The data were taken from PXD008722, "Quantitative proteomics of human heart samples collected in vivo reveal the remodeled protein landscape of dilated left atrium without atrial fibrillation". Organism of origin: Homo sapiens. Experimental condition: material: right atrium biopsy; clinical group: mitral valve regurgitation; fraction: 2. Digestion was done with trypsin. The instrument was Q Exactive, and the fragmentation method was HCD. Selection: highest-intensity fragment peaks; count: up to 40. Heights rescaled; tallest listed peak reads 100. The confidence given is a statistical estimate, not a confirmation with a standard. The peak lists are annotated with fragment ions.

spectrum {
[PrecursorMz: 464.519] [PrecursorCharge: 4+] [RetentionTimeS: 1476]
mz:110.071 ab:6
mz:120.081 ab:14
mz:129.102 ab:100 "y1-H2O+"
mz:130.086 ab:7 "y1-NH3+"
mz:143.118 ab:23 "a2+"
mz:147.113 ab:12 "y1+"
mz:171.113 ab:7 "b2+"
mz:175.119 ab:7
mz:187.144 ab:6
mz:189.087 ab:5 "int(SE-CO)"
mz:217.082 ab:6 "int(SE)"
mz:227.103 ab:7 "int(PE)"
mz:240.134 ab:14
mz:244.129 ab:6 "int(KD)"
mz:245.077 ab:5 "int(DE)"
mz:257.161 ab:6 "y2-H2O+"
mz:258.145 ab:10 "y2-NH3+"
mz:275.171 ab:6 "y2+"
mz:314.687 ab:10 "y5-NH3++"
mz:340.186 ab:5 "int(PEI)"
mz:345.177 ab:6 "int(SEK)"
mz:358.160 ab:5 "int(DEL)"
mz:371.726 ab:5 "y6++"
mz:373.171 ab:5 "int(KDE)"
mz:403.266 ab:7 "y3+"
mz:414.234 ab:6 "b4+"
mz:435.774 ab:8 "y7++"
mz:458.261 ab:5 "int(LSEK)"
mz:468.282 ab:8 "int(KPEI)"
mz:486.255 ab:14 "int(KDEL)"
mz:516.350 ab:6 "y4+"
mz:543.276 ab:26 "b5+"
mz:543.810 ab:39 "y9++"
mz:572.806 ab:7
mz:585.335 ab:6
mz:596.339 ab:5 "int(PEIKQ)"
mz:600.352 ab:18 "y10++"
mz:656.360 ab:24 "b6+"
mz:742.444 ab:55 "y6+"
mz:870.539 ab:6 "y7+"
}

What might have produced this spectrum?
AVKDELLSEKPEIKQK, secure

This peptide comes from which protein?
Nuclear factor 1 B-type (NFIB, O00712), residues 56 to 71.